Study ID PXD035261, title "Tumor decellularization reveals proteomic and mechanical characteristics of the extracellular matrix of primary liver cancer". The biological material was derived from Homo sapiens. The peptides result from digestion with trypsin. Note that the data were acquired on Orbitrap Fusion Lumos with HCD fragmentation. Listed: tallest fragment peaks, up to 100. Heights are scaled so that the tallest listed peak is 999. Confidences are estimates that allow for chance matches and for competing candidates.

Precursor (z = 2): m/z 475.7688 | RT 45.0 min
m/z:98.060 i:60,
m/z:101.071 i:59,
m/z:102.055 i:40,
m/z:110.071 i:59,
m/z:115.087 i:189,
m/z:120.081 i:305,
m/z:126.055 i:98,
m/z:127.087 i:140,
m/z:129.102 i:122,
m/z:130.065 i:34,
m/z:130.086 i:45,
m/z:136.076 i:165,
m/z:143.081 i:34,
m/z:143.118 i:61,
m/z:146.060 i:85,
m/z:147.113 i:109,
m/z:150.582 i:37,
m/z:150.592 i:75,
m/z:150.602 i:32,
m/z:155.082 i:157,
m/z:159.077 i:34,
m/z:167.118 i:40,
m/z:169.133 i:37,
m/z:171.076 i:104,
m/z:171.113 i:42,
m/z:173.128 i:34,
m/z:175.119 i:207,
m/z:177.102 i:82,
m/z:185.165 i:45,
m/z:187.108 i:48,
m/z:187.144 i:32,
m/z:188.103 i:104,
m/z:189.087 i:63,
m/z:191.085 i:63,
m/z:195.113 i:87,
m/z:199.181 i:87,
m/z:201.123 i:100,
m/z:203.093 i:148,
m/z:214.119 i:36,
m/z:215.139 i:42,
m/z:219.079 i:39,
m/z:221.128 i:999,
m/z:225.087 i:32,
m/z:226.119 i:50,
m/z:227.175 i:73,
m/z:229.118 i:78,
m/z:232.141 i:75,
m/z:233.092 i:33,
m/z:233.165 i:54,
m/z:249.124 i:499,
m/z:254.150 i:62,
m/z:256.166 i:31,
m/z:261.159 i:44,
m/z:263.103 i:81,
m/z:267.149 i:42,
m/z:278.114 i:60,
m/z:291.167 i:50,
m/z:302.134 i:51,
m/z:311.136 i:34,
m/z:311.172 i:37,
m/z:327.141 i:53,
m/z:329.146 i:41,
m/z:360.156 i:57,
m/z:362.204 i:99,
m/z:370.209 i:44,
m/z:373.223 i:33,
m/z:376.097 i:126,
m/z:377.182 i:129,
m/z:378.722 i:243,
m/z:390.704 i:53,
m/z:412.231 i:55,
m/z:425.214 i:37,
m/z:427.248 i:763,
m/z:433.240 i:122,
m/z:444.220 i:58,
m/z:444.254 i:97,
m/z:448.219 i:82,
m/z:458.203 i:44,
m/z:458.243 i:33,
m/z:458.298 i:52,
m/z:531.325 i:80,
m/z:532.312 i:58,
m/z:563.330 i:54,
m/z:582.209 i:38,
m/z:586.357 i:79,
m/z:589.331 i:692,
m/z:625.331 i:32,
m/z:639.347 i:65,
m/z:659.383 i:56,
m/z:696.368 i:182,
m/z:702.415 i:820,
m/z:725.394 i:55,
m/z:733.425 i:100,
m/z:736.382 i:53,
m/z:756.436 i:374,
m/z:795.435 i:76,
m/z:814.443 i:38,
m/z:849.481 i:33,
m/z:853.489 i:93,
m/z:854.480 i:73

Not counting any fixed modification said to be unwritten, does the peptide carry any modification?
Modifications to report: none.

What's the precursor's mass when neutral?
From (m/z − 1.00728) × 2 we get 949.523 Da.

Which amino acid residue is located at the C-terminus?
K (lysine).

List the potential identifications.
TFIGVAAGSK (near certain)

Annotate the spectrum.
Imm-F 120.081, y1-H2O 129.102, y1-NH3 130.086, y1 147.113, a2 221.128, b2 249.124, y3 291.167, b3 362.204, y5 433.240, y6 532.312, b6 589.331, y8 702.415, y9 849.481

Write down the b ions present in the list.
b2, b3 and b6.

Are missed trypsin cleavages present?
No, none.

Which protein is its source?
All-trans-retinol dehydrogenase [NAD(+)] ADH4 (ADH4, P08319), residues 296 to 305.

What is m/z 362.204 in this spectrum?
The peak at m/z 362.204 is assigned to b3, which represents the first 3 residues (TFI), charge 1+.